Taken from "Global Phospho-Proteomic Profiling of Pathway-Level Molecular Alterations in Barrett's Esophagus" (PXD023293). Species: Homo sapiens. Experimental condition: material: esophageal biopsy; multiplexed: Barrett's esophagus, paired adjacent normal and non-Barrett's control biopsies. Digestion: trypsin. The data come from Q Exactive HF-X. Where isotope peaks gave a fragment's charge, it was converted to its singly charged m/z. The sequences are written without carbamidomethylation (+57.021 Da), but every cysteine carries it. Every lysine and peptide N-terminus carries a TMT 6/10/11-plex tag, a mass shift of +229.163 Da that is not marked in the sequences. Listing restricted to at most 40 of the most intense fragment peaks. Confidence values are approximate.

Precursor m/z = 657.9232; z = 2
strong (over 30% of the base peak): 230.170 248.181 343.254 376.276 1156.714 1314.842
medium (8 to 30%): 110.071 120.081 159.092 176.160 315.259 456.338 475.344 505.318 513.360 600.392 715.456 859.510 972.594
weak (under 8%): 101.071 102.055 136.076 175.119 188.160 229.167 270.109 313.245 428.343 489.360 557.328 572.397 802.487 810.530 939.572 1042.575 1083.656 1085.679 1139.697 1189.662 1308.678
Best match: LLGSPIEK
Match confidence: 99%
Alternatives: none found
Molecular formula: C55[13C]8H109N11[15N]2O16
Explained intensity: 69%
Bonds covered: 6 of 7
Species: Homo sapiens
Termini: one end was not made by the enzyme
Assigned peaks:
102.055 immonium E
230.170 tag ion
315.259 a1+
343.254 b1+
376.276 y1+
428.343 a2+
456.338 b2+
505.318 y2+
513.360 b3+
572.397 a4+
600.392 b4+
715.456 y4+
802.487 y5+
810.530 b6+
859.510 y6+
939.572 b7+
972.594 y7+
1314.842 prec+